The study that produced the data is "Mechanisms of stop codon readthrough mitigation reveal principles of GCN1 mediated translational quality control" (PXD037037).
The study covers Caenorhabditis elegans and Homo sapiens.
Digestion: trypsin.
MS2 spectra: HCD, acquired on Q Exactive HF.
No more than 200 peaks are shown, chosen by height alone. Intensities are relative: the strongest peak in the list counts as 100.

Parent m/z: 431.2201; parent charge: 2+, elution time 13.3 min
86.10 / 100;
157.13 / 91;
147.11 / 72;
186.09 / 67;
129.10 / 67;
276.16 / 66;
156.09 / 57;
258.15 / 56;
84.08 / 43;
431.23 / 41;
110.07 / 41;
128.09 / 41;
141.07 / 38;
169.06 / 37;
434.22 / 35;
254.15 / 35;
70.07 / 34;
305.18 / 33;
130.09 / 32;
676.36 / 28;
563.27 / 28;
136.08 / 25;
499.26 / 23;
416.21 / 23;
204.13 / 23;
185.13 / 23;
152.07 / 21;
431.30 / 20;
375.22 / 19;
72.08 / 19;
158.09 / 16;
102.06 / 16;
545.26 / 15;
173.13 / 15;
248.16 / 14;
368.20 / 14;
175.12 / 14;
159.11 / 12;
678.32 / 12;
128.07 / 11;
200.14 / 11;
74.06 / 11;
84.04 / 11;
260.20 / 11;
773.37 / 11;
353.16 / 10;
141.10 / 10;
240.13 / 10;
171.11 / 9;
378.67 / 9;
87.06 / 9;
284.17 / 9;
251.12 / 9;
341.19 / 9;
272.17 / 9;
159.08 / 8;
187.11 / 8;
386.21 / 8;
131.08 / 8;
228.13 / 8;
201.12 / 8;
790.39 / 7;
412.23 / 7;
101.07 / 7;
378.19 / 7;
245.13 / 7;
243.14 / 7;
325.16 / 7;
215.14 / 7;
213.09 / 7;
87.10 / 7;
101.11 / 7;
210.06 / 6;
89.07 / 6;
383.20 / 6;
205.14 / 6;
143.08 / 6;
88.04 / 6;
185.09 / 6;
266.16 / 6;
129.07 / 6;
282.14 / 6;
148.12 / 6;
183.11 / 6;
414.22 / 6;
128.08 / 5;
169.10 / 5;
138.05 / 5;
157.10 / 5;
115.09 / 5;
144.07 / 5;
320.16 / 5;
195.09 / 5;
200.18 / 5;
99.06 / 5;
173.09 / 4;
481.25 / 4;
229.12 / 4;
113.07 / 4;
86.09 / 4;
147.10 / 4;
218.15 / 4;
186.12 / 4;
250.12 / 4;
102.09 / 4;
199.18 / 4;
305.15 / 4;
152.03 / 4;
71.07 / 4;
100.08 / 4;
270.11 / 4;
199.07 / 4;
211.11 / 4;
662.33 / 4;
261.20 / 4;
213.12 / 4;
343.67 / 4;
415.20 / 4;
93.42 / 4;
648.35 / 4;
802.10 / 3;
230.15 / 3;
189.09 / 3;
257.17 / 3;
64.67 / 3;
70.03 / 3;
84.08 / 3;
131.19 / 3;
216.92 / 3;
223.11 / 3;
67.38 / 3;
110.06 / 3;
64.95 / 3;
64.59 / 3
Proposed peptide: ANLEEGTK
Assignment confidence: 99%
Modifications: none
Molecular formula: C35H60N10O15
Calculated mass: 860.4240 Da
Error: +2.0 ppm
Explained intensity: 37%
Cleavages seen: 7 of 7
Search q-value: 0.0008
From protein: Apoptosis-linked gene 2-interacting protein X 1 (alx-1, P34552)
Location: 674-681
Taxon: Caenorhabditis elegans
Neutral mass: 860.426 Da
Ions assigned: Imm-L/I 86.10; y(1) 147.11; b(2) 186.09; y(1)-H2O 129.10; Imm-K-NH3 84.08; b(2)-NH3 169.06; y(4) 434.22; y(3) 305.18; y(1)-NH3 130.09; y(6) 676.36; y(5) 563.27; y(4)-H2O 416.21; a(2) 158.09; Imm-E 102.06; y(5)-H2O 545.26; y(2) 248.16; Imm-T 74.06; Imm-E-H2O 84.04; y(7)-NH3 773.37; Imm-N 87.06; y(7) 790.39; Imm-L/I iso1 87.10; Imm-K 101.11; b(3)-NH3 282.14; y(1) iso1 148.12; y(2)-H2O 230.15